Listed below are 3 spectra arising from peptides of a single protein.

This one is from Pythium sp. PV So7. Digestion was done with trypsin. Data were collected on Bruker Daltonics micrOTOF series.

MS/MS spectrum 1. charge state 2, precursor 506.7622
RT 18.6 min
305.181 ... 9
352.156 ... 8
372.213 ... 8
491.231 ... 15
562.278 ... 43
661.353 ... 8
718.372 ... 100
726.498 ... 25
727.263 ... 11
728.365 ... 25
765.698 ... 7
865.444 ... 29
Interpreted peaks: 305.181 is y3, 562.278 is y6, 661.353 is y7, 718.372 is y8, 865.444 is y9
Peptide matches:
* FFGVAADTGK | very strong

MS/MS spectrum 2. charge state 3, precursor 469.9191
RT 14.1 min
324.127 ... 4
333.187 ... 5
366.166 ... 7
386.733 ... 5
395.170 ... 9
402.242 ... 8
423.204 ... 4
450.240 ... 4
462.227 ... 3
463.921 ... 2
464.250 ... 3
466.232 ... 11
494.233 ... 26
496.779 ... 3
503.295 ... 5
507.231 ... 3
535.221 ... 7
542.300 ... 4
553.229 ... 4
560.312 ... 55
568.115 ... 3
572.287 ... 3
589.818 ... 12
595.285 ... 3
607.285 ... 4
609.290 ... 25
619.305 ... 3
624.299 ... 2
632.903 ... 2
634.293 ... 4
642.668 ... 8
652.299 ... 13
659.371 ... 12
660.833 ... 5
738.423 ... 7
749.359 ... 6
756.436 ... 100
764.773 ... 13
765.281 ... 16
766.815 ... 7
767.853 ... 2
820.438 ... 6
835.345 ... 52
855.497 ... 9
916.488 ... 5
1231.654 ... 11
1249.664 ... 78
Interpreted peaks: 402.242 is y3, 503.295 is y4, 560.312 is y5, 659.371 is y6, 756.436 is y7, 855.497 is y8, 496.779 is y9^2+, 589.818 is y11^2+, 1249.664 is y12, 553.229 is b6, 652.299 is b7, 749.359 is b8, 542.300 is y5-18, 738.423 is y7-18, 1231.654 is y12-18, 535.221 is b6-18, 634.293 is b7-18, 463.921 is precursor-18^3+, 324.127 is internal GEH
Peptide matches:
* GTAGEHVPVGTVQR | very strong

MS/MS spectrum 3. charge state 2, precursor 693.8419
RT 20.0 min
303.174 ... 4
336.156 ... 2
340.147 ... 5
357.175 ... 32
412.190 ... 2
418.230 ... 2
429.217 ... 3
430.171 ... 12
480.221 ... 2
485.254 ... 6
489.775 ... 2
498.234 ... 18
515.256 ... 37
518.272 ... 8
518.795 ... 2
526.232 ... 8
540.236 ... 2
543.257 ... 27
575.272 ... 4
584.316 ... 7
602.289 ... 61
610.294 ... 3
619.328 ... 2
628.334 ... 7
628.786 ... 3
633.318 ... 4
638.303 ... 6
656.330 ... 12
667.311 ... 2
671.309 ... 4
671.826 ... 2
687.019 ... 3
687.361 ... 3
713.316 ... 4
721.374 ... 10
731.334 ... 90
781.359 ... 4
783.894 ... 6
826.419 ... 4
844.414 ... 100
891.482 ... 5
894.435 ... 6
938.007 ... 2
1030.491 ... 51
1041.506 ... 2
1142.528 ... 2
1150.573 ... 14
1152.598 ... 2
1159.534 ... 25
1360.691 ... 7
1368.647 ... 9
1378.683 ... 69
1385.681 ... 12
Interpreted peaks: 303.174 is y3, 515.256 is y5, 602.289 is y6, 731.334 is y7, 844.414 is y8, 1030.491 is y9, 1159.534 is y10, 357.175 is b3, 543.257 is b4, 656.330 is b5, 498.234 is y5-17, 713.316 is y7-18, 628.786 is y11-17^2+, 340.147 is b3-17, 526.232 is b4-17, 430.171 is internal NEW
Peptide matches:
* INEWLESPDAGR | very strong

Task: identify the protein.
glucan endo-1,3-beta-D-glucosidase (P43SY_012118, A0AAD5LTQ3, Pythium insidiosum).

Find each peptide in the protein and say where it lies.
GTAGEHVPVGTVQR (157-170), INEWLESPDAGR (171-182), FFGVAADTGK (288-297).

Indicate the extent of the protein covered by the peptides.
6%, that is 36 of 585 residues.